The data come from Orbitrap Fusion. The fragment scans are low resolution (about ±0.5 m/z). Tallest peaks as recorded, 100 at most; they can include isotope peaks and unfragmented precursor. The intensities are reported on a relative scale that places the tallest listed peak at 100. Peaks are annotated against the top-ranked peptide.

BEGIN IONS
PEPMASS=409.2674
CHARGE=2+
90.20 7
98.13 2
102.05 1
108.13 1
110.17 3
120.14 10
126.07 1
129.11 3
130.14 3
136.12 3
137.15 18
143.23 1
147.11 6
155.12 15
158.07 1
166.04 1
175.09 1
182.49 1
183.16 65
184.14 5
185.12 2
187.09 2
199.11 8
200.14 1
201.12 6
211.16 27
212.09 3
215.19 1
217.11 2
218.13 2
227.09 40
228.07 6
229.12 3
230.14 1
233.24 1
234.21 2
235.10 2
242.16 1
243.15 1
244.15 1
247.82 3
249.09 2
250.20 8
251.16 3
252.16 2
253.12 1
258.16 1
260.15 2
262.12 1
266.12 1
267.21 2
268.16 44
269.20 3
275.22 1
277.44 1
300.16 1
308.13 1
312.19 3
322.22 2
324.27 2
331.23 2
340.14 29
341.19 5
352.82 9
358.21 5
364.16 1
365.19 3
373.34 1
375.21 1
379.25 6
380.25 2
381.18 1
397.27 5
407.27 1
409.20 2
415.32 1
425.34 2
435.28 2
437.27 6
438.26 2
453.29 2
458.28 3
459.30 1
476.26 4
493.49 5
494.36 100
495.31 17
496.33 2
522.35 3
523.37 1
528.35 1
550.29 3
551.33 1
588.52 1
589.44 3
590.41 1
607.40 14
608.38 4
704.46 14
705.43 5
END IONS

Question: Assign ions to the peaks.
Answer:
y1	155.12
y2	268.16
y3	397.27
y4	494.36
y5	607.40
y6	704.46
y6 2+	352.82
b2	211.16
b5	550.29
y1-H2O	137.15
y2-H2O	250.20
y3-H2O	379.25
y4-H2O	476.26
y5-H2O	589.44
a2	183.16
a5	522.35
y4 13C	495.31
b5 13C	551.33
y5 13C	608.38
y6 13C	705.43

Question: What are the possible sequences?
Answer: IPLPELK[Label:13C(6)15N(2)] (85%); or IPLPEIK[Label:13C(6)15N(2)] (10%)

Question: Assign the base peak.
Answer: The ion y4 gives the peak at m/z 494.36; it corresponds to the last 4 residues (PELK), charge 1+.

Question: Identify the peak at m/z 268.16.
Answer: The identity of the m/z 268.16 peak is y2: the last 2 residues (LK), charge 1+.

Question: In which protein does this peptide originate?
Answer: Transcription initiation factor TFIID subunit 5 (TAF5, Q15542), residues 427 to 433; the same sequence is also encoded elsewhere (other genes: 2).

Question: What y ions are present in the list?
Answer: y1, y2, y3, y4, y5 and y6.